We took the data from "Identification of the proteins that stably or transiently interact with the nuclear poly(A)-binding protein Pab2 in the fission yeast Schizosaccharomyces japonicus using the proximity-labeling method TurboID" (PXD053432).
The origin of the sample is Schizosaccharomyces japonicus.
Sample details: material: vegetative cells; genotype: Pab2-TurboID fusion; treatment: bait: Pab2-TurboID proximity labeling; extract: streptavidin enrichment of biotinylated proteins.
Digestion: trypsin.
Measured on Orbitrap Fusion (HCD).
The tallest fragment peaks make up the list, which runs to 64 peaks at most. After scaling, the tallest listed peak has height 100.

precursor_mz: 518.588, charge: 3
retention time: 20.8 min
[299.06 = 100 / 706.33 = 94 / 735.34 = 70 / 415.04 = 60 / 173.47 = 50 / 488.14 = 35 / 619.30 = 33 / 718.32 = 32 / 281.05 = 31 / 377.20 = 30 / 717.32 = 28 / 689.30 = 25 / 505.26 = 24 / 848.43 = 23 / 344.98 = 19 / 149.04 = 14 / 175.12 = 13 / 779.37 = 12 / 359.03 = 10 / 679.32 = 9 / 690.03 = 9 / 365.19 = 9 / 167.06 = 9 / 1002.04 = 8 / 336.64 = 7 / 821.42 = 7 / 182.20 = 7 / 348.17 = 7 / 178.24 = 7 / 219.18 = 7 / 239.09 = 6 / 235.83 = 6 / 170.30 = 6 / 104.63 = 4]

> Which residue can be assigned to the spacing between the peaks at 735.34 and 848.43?
Peak-to-peak difference 113.09; matches leucine or isoleucine (L/I), residue mass 113.08.

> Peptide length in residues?
Its length is 14 residues.

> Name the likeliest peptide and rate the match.
QVHPDTGISNQAMR 0.99

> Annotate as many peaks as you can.
  175.12 y1
  365.19 b3
  377.20 y3
  505.26 y4
  619.30 y5
  689.30 y6-NH3
  706.33 y6
  718.32 b7-NH3
  735.34 b7
  848.43 b8

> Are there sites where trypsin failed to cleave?
None present.

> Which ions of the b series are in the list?
b3, b7 and b8.

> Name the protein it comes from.
Histone H2B (htb1, B6K5G6), residues 46 to 59.

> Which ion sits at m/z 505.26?
The signal at m/z 505.26 corresponds to y4, namely the last 4 residues (QAMR), charge 1+.